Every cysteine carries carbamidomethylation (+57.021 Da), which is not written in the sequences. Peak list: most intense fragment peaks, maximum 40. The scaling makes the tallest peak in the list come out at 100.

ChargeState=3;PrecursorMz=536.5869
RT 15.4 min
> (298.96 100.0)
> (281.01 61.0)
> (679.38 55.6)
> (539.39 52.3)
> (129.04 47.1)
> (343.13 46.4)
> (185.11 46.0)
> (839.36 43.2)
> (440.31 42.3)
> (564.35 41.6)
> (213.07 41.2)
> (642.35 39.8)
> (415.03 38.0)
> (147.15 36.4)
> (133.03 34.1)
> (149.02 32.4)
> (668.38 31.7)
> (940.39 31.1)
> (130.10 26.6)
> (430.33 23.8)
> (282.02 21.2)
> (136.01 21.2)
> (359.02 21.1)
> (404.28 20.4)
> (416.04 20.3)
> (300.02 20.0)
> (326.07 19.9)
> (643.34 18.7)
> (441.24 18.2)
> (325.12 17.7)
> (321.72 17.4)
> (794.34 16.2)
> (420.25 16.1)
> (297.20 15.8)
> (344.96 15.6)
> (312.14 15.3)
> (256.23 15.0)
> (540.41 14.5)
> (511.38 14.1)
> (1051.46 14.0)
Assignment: KVDPVETCDCGSIK, 0.99
Modified residues: only the fixed ones; Precursor error: +3.6 ppm; Explained intensity: 43%; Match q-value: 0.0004; Protein: Disintegrin and metalloproteinase domain-containing protein 20-like (A0A8D1S335); Location: 418-431; Neutral mass: 1606.739 Da
Explained peaks:
> (298.96 100.0) [none]
> (281.01 61.0) [none]
> (679.38 55.6) [y6]
> (539.39 52.3) [b5]
> (129.04 47.1) [y1-H2O]
> (343.13 46.4) [b3]
> (185.11 46.0) [none]
> (839.36 43.2) [y7]
> (440.31 42.3) [b4]
> (564.35 41.6) [y5]
> (213.07 41.2) [none]
> (642.35 39.8) [none]
> (415.03 38.0) [none]
> (147.15 36.4) [y1]
> (133.03 34.1) [none]
> (149.02 32.4) [none]
> (668.38 31.7) [b6]
> (940.39 31.1) [y8]
> (130.10 26.6) [none]
> (430.33 23.8) [none]
> (282.02 21.2) [none]
> (136.01 21.2) [none]
> (359.02 21.1) [none]
> (404.28 20.4) [y4]
> (416.04 20.3) [none]
> (300.02 20.0) [none]
> (326.07 19.9) [none]
> (643.34 18.7) [none]
> (441.24 18.2) [none]
> (325.12 17.7) [b3-H2O]
> (321.72 17.4) [none]
> (794.34 16.2) [none]
> (420.25 16.1) [y7^2]
> (297.20 15.8) [none]
> (344.96 15.6) [none]
> (312.14 15.3) [none]
> (256.23 15.0) [none]
> (540.41 14.5) [b5 M+1]
> (511.38 14.1) [a5]
> (1051.46 14.0) [y9-H2O]

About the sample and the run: The sample was prepared from Sus scrofa domesticus. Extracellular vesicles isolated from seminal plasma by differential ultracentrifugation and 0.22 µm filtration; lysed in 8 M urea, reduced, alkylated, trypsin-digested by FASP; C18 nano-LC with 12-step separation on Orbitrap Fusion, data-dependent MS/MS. The sample: strain: Yorkshire; material: seminal plasma extracellular vesicles; extract: ultracentrifugation-isolated vesicles, urea lysis, FASP trypsin digest. Digested with trypsin. Recorded with HCD fragmentation (instrument: Orbitrap Fusion). Expect fragment mass errors of up to 0.5 m/z.